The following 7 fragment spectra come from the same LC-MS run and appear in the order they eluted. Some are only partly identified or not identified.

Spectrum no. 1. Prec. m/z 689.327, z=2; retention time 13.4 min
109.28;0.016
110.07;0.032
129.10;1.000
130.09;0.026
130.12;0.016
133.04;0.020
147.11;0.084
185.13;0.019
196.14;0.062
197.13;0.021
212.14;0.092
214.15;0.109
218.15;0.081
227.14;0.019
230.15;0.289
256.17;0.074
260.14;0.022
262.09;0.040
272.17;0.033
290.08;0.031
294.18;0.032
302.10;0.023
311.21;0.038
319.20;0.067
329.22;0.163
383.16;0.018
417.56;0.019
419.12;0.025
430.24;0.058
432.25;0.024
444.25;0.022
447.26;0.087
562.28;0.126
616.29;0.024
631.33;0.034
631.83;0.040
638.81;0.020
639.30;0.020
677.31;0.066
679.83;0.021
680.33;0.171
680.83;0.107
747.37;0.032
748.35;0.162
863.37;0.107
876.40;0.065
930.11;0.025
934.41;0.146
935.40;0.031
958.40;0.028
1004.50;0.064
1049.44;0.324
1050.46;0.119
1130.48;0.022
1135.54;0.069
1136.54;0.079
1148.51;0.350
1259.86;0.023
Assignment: TKVDADAN[+0.9840]DQTAK 0.99
Modified residues: deamidation on N8; Calculated monoisotopic mass: 1376.6420 Da; Matched intensity: 68%; Species: Mytilus edulis
Fragment matches:
109.28;0.016 unassigned
110.07;0.032 unassigned
129.10;1.000 y1-18
130.09;0.026 y1-17
130.12;0.016 unassigned
133.04;0.020 unassigned
147.11;0.084 y1
185.13;0.019 unassigned
196.14;0.062 unassigned
197.13;0.021 unassigned
212.14;0.092 b2-18
214.15;0.109 unassigned
218.15;0.081 y2
227.14;0.019 unassigned
230.15;0.289 b2
256.17;0.074 unassigned
260.14;0.022 unassigned
262.09;0.040 unassigned
272.17;0.033 unassigned
290.08;0.031 unassigned
294.18;0.032 unassigned
302.10;0.023 int. DAD
311.21;0.038 b3-18
319.20;0.067 y3
329.22;0.163 b3
383.16;0.018 unassigned
417.56;0.019 unassigned
419.12;0.025 unassigned
430.24;0.058 y4-17
432.25;0.024 unassigned
444.25;0.022 b4
447.26;0.087 y4
562.28;0.126 y5
616.29;0.024 unassigned
631.33;0.034 unassigned
631.83;0.040 unassigned
638.81;0.020 y12^2
639.30;0.020 y12^2 M+1
677.31;0.066 y6
679.83;0.021 unassigned
680.33;0.171 unassigned
680.83;0.107 unassigned
747.37;0.032 unassigned
748.35;0.162 y7
863.37;0.107 y8
876.40;0.065 unassigned
930.11;0.025 unassigned
934.41;0.146 y9
935.40;0.031 unassigned
958.40;0.028 unassigned
1004.50;0.064 unassigned
1049.44;0.324 y10
1050.46;0.119 unassigned
1130.48;0.022 y11-18
1135.54;0.069 unassigned
1136.54;0.079 unassigned
1148.51;0.350 y11
1259.86;0.023 unassigned

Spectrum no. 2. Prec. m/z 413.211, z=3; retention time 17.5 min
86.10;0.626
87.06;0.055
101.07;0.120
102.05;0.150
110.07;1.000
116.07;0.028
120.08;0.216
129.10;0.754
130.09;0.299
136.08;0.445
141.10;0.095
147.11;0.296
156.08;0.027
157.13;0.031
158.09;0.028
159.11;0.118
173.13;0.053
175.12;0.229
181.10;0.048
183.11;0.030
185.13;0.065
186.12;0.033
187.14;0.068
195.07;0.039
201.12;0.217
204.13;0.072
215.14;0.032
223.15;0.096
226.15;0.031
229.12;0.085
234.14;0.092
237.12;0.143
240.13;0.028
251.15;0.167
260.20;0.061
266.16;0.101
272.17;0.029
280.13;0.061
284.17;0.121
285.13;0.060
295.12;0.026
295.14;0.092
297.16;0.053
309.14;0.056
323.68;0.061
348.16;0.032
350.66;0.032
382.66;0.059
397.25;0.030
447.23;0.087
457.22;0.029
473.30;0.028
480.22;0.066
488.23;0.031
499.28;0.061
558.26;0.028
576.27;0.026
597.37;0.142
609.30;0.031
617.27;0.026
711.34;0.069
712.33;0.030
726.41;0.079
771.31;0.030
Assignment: HLDNHM[+15.9949]VNIK selected as M+1 0.99
Modified residues: oxidation on M6; Calculated monoisotopic mass: 1235.6081 Da; Matched intensity: 49%
Fragment matches:
86.10;0.626 Imm-L/I
87.06;0.055 Imm-N
101.07;0.120 unassigned
102.05;0.150 unassigned
110.07;1.000 Imm-H
116.07;0.028 unassigned
120.08;0.216 unassigned
129.10;0.754 y1-18
130.09;0.299 y1-17
136.08;0.445 unassigned
141.10;0.095 unassigned
147.11;0.296 y1
156.08;0.027 unassigned
157.13;0.031 unassigned
158.09;0.028 unassigned
159.11;0.118 unassigned
173.13;0.053 unassigned
175.12;0.229 unassigned
181.10;0.048 unassigned
183.11;0.030 unassigned
185.13;0.065 unassigned
186.12;0.033 unassigned
187.14;0.068 unassigned
195.07;0.039 unassigned
201.12;0.217 unassigned
204.13;0.072 unassigned
215.14;0.032 unassigned
223.15;0.096 a2
226.15;0.031 unassigned
229.12;0.085 unassigned
234.14;0.092 unassigned
237.12;0.143 unassigned
240.13;0.028 unassigned
251.15;0.167 b2
260.20;0.061 y2
266.16;0.101 unassigned
272.17;0.029 unassigned
280.13;0.061 unassigned
284.17;0.121 unassigned
285.13;0.060 unassigned
295.12;0.026 unassigned
295.14;0.092 unassigned
297.16;0.053 unassigned
309.14;0.056 b5^2
323.68;0.061 unassigned
348.16;0.032 b3-18
350.66;0.032 unassigned
382.66;0.059 b6^2
397.25;0.030 unassigned
447.23;0.087 unassigned
457.22;0.029 unassigned
473.30;0.028 y4
480.22;0.066 b4
488.23;0.031 unassigned
499.28;0.061 unassigned
558.26;0.028 unassigned
576.27;0.026 unassigned
597.37;0.142 unassigned
609.30;0.031 unassigned
617.27;0.026 b5
711.34;0.069 unassigned
712.33;0.030 unassigned
726.41;0.079 unassigned
771.31;0.030 unassigned

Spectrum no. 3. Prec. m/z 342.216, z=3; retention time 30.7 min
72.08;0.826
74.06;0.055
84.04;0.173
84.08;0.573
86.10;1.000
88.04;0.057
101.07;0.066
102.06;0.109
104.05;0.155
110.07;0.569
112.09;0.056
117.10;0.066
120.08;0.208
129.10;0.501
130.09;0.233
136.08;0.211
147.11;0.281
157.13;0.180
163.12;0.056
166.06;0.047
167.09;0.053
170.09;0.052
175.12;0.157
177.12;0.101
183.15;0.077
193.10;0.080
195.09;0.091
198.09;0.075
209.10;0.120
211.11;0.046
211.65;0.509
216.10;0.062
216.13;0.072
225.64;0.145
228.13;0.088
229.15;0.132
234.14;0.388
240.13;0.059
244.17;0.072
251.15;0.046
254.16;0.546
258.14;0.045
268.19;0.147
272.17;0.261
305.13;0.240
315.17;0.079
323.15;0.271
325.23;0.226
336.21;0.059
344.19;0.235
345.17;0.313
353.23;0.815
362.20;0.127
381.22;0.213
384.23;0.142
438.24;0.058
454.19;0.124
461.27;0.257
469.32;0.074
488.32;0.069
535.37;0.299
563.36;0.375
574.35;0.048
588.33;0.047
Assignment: PRVPLVQSK selected as M+1 0.99
Modified residues: none; Calculated monoisotopic mass: 1022.6237 Da; Matched intensity: 62%; Species: Mytilus edulis
Fragment matches:
72.08;0.826 Imm-V
74.06;0.055 y1^2
84.04;0.173 Imm-Q-17
84.08;0.573 Imm-K-17
86.10;1.000 Imm-L/I
88.04;0.057 unassigned
101.07;0.066 Imm-Q
102.06;0.109 unassigned
104.05;0.155 unassigned
110.07;0.569 unassigned
112.09;0.056 Imm-R-17
117.10;0.066 unassigned
120.08;0.208 unassigned
129.10;0.501 y1-18
130.09;0.233 y1-17
136.08;0.211 unassigned
147.11;0.281 y1
157.13;0.180 unassigned
163.12;0.056 unassigned
166.06;0.047 unassigned
167.09;0.053 unassigned
170.09;0.052 unassigned
175.12;0.157 unassigned
177.12;0.101 b3^2
183.15;0.077 unassigned
193.10;0.080 unassigned
195.09;0.091 unassigned
198.09;0.075 int. QS-18
209.10;0.120 unassigned
211.11;0.046 unassigned
211.65;0.509 unassigned
216.10;0.062 int. QS
216.13;0.072 y2-18
225.64;0.145 b4^2
228.13;0.088 int. VQ
229.15;0.132 unassigned
234.14;0.388 y2
240.13;0.059 unassigned
244.17;0.072 unassigned
251.15;0.046 unassigned
254.16;0.546 b2
258.14;0.045 unassigned
268.19;0.147 unassigned
272.17;0.261 unassigned
305.13;0.240 unassigned
315.17;0.079 unassigned
323.15;0.271 unassigned
325.23;0.226 a3
336.21;0.059 y6^2
344.19;0.235 y3-18
345.17;0.313 y3-17
353.23;0.815 b3
362.20;0.127 y3
381.22;0.213 unassigned
384.23;0.142 unassigned
438.24;0.058 unassigned
454.19;0.124 unassigned
461.27;0.257 y4
469.32;0.074 unassigned
488.32;0.069 unassigned
535.37;0.299 a5
563.36;0.375 b5
574.35;0.048 y5
588.33;0.047 unassigned

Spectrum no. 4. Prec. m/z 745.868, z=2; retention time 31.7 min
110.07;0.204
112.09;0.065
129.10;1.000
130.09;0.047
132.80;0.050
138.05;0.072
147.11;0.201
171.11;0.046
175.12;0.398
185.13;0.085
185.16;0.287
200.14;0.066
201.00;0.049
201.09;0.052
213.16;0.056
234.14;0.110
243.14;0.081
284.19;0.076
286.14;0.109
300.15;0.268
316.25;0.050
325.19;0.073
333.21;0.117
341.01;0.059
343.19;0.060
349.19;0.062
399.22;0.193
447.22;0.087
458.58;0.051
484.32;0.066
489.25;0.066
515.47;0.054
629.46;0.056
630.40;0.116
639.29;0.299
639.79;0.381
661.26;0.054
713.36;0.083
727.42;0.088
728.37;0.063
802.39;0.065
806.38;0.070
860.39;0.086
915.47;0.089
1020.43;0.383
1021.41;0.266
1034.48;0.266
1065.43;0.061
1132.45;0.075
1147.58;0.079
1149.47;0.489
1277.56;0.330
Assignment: VIKEC[+57.0215]NEQWQR selected as M+1 0.99
Modified residues: carbamidomethylation on C5; Calculated monoisotopic mass: 1488.7143 Da; Matched intensity: 38%; Species: Mytilus edulis
Fragment matches:
110.07;0.204 unassigned
112.09;0.065 Imm-R-17
129.10;1.000 unassigned
130.09;0.047 unassigned
132.80;0.050 unassigned
138.05;0.072 unassigned
147.11;0.201 unassigned
171.11;0.046 unassigned
175.12;0.398 y1
185.13;0.085 unassigned
185.16;0.287 a2
200.14;0.066 unassigned
201.00;0.049 unassigned
201.09;0.052 unassigned
213.16;0.056 b2
234.14;0.110 unassigned
243.14;0.081 unassigned
284.19;0.076 unassigned
286.14;0.109 unassigned
300.15;0.268 unassigned
316.25;0.050 unassigned
325.19;0.073 unassigned
333.21;0.117 unassigned
341.01;0.059 unassigned
343.19;0.060 unassigned
349.19;0.062 unassigned
399.22;0.193 unassigned
447.22;0.087 unassigned
458.58;0.051 unassigned
484.32;0.066 unassigned
489.25;0.066 y3
515.47;0.054 unassigned
629.46;0.056 unassigned
630.40;0.116 unassigned
639.29;0.299 y9^2
639.79;0.381 y9^2 M+1
661.26;0.054 unassigned
713.36;0.083 unassigned
727.42;0.088 unassigned
728.37;0.063 unassigned
802.39;0.065 unassigned
806.38;0.070 unassigned
860.39;0.086 y6
915.47;0.089 unassigned
1020.43;0.383 y7
1021.41;0.266 unassigned
1034.48;0.266 unassigned
1065.43;0.061 unassigned
1132.45;0.075 y8-17
1147.58;0.079 unassigned
1149.47;0.489 y8
1277.56;0.330 y9

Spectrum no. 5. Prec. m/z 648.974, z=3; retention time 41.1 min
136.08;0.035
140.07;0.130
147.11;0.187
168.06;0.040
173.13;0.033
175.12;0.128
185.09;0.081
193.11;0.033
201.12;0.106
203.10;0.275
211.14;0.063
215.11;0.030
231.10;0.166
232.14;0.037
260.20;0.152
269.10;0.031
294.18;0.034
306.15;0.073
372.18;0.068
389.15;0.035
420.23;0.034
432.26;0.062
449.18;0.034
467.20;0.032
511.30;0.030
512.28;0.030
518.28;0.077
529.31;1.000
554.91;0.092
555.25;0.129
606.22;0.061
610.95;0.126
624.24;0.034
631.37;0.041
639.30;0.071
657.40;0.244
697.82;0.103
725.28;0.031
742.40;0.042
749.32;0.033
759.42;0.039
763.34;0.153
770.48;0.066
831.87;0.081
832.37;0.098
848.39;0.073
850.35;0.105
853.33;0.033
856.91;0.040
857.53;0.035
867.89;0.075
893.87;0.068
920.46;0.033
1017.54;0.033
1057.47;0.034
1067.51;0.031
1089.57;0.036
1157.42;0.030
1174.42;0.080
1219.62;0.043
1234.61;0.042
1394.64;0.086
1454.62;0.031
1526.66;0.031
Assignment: IPAHMC[+57.0215]GC[+57.0215]C[+57.0215]SLKPTVGR selected as M+1 0.99
Modified residues: carbamidomethylation on C6, carbamidomethylation on C8 and carbamidomethylation on C9; Calculated monoisotopic mass: 1942.8998 Da; Matched intensity: 57%
Fragment matches:
136.08;0.035 unassigned
140.07;0.130 unassigned
147.11;0.187 unassigned
168.06;0.040 unassigned
173.13;0.033 int. SL-28
175.12;0.128 y1
185.09;0.081 unassigned
193.11;0.033 unassigned
201.12;0.106 int. SL
203.10;0.275 unassigned
211.14;0.063 b2
215.11;0.030 y2-17
231.10;0.166 unassigned
232.14;0.037 y2
260.20;0.152 unassigned
269.10;0.031 int. HM
294.18;0.034 unassigned
306.15;0.073 int. PAH
372.18;0.068 unassigned
389.15;0.035 unassigned
420.23;0.034 unassigned
432.26;0.062 y4
449.18;0.034 unassigned
467.20;0.032 unassigned
511.30;0.030 y5-18
512.28;0.030 y5-17
518.28;0.077 unassigned
529.31;1.000 y5
554.91;0.092 y14^3
555.25;0.129 y14^3 M+1
606.22;0.061 unassigned
610.95;0.126 y16^3
624.24;0.034 unassigned
631.37;0.041 unassigned
639.30;0.071 unassigned
657.40;0.244 y6
697.82;0.103 y12^2
725.28;0.031 unassigned
742.40;0.042 unassigned
749.32;0.033 b7-18
759.42;0.039 unassigned
763.34;0.153 y13^2
770.48;0.066 y7
831.87;0.081 y14^2
832.37;0.098 y14^2 M+1
848.39;0.073 unassigned
850.35;0.105 unassigned
853.33;0.033 unassigned
856.91;0.040 b15^2
857.53;0.035 y8
867.89;0.075 unassigned
893.87;0.068 unassigned
920.46;0.033 unassigned
1017.54;0.033 y9
1057.47;0.034 unassigned
1067.51;0.031 unassigned
1089.57;0.036 unassigned
1157.42;0.030 unassigned
1174.42;0.080 b10
1219.62;0.043 unassigned
1234.61;0.042 y11
1394.64;0.086 y12
1454.62;0.031 unassigned
1526.66;0.031 unassigned

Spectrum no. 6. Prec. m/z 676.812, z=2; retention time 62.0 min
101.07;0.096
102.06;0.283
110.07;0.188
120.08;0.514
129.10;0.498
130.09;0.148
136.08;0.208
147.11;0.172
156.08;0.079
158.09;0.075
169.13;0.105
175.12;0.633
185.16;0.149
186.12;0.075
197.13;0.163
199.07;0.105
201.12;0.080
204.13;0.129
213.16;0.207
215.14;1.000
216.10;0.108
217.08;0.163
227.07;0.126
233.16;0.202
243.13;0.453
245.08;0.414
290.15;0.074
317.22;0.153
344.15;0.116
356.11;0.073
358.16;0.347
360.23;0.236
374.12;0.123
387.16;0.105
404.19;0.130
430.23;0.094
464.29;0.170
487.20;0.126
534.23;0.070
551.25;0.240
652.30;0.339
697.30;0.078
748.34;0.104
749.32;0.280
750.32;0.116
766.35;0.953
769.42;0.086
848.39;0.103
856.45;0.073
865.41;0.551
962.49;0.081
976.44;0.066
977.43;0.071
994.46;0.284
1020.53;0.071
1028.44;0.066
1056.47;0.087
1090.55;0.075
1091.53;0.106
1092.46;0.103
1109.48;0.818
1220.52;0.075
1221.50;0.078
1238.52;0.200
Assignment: LEDEVNTFNDR selected as M+1 0.99
Modified residues: none; Calculated monoisotopic mass: 1350.6052 Da; Matched intensity: 69%; Species: Mytilus edulis
Fragment matches:
101.07;0.096 unassigned
102.06;0.283 Imm-E
110.07;0.188 unassigned
120.08;0.514 Imm-F
129.10;0.498 unassigned
130.09;0.148 unassigned
136.08;0.208 unassigned
147.11;0.172 unassigned
156.08;0.079 unassigned
158.09;0.075 y1-17
169.13;0.105 unassigned
175.12;0.633 y1
185.16;0.149 unassigned
186.12;0.075 unassigned
197.13;0.163 unassigned
199.07;0.105 unassigned
201.12;0.080 unassigned
204.13;0.129 unassigned
213.16;0.207 unassigned
215.14;1.000 a2
216.10;0.108 int. NT
217.08;0.163 int. ED-28
227.07;0.126 int. ED-18
233.16;0.202 unassigned
243.13;0.453 b2
245.08;0.414 int. ED
290.15;0.074 y2
317.22;0.153 unassigned
344.15;0.116 int. DEV
356.11;0.073 int. EDE-18
358.16;0.347 b3
360.23;0.236 unassigned
374.12;0.123 int. EDE
387.16;0.105 y3-17
404.19;0.130 y3
430.23;0.094 unassigned
464.29;0.170 unassigned
487.20;0.126 b4
534.23;0.070 y4-17
551.25;0.240 y4
652.30;0.339 y5
697.30;0.078 unassigned
748.34;0.104 y6-18
749.32;0.280 y6-17
750.32;0.116 unassigned
766.35;0.953 y6
769.42;0.086 unassigned
848.39;0.103 y7-17
856.45;0.073 unassigned
865.41;0.551 y7
962.49;0.081 unassigned
976.44;0.066 y8-18
977.43;0.071 y8-17
994.46;0.284 y8
1020.53;0.071 unassigned
1028.44;0.066 unassigned
1056.47;0.087 unassigned
1090.55;0.075 unassigned
1091.53;0.106 unassigned
1092.46;0.103 y9-17
1109.48;0.818 y9
1220.52;0.075 y10-18
1221.50;0.078 y10-17
1238.52;0.200 y10

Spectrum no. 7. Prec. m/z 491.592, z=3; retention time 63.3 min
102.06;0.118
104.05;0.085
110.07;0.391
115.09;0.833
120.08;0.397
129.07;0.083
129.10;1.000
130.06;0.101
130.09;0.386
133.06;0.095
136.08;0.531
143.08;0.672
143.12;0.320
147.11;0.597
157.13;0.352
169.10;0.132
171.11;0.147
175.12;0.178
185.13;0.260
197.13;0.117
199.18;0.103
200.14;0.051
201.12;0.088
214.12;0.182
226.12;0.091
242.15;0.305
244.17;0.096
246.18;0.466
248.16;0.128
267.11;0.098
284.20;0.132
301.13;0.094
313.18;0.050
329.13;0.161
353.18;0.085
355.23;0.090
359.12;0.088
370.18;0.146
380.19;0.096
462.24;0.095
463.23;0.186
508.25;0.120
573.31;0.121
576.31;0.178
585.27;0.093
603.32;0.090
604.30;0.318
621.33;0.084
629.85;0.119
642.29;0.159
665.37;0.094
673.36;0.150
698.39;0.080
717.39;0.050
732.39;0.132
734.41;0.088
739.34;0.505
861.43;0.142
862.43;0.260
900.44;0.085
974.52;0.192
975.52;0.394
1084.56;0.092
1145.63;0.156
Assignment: QIEHLLPGC[+71.0371]YTK 0.75
Fragment matches:
102.06;0.118 Imm-E
104.05;0.085 unassigned
110.07;0.391 Imm-H
115.09;0.833 unassigned
120.08;0.397 unassigned
129.07;0.083 unassigned
129.10;1.000 y1-18
130.06;0.101 unassigned
130.09;0.386 y1-17
133.06;0.095 unassigned
136.08;0.531 Imm-Y
143.08;0.672 unassigned
143.12;0.320 unassigned
147.11;0.597 y1
157.13;0.352 unassigned
169.10;0.132 unassigned
171.11;0.147 unassigned
175.12;0.178 unassigned
185.13;0.260 unassigned
197.13;0.117 unassigned
199.18;0.103 unassigned
200.14;0.051 unassigned
201.12;0.088 unassigned
214.12;0.182 unassigned
226.12;0.091 unassigned
242.15;0.305 b2
244.17;0.096 unassigned
246.18;0.466 unassigned
248.16;0.128 y2
267.11;0.098 unassigned
284.20;0.132 unassigned
301.13;0.094 unassigned
313.18;0.050 unassigned
329.13;0.161 int. PGC[+71.0371]
353.18;0.085 b3-18
355.23;0.090 unassigned
359.12;0.088 unassigned
370.18;0.146 y6^2
380.19;0.096 int. IEH
462.24;0.095 unassigned
463.23;0.186 unassigned
508.25;0.120 b4
573.31;0.121 unassigned
576.31;0.178 unassigned
585.27;0.093 y4
603.32;0.090 b5-18
604.30;0.318 b5-17
621.33;0.084 b5
629.85;0.119 unassigned
642.29;0.159 y5
665.37;0.094 unassigned
673.36;0.150 unassigned
698.39;0.080 unassigned
717.39;0.050 b6-17
732.39;0.132 unassigned
734.41;0.088 unassigned
739.34;0.505 y6
861.43;0.142 unassigned
862.43;0.260 unassigned
900.44;0.085 unassigned
974.52;0.192 unassigned
975.52;0.394 unassigned
1084.56;0.092 y9-18
1145.63;0.156 unassigned

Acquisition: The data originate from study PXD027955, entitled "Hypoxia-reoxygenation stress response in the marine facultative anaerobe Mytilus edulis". Organism: Mytilus edulis. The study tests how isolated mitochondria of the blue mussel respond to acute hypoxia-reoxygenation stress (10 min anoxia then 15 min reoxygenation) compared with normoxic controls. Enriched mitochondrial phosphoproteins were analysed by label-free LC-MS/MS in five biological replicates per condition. Sample conditions: material: digestive gland mitochondria; extract: phosphoprotein enrichment; treatment: hypoxia-reoxygenation (10 min anoxia, 15 min reoxygenation). Enzymatic digestion was performed using trypsin. The instrument used was Q Exactive.